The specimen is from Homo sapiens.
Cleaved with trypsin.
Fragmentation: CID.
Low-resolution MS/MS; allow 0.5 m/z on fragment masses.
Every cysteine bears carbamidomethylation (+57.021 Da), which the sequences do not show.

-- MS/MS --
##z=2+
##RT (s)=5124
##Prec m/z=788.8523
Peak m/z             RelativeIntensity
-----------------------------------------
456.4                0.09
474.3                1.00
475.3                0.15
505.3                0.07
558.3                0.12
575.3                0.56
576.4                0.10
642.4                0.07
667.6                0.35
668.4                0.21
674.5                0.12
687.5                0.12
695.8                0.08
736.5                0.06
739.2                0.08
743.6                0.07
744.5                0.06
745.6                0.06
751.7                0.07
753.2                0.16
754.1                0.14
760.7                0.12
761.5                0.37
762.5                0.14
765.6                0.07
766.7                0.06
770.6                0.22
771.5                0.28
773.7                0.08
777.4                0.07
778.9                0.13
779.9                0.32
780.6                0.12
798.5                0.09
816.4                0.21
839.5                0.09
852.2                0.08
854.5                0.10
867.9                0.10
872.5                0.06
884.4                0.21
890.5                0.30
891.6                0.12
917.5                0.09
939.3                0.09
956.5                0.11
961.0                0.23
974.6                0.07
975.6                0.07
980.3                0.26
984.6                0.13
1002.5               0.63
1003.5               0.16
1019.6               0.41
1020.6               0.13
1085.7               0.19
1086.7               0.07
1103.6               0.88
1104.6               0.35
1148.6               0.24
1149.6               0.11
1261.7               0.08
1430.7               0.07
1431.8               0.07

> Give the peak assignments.
y4 474.3
y5 +T 575.3
y6 +W 761.5
y7 +E 890.5
y8 +E 1019.6
y9 +E 1148.6
y10 +L 1261.7
y12(2+) +EE 760.7
b5 558.3
b7 +EE 816.4
b8 +W 1002.5
b9 +T 1103.6
b12 +PTE 1430.7
y4-H2O 456.4
y7-H2O 872.5
p-H2O(2+) 779.9
y4 iso1 475.3
y5 iso1 576.4
y6 iso1 762.5
y7 iso1 891.6
b8 iso1 1003.5
y8 iso1 1020.6
b9 iso1 1104.6
y9 iso1 1149.6
b12 iso1 1431.8

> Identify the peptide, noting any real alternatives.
{"GEELEEEWTPTEK": "99%"}

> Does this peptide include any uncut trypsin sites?
Count: 0.

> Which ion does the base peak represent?
The ion y4 accounts for m/z 474.3: the last 4 residues (PTEK), charge 1+.

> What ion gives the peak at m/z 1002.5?
m/z 1002.5 corresponds to b8, i.e. the first 8 residues (GEELEEEW), charge 1+.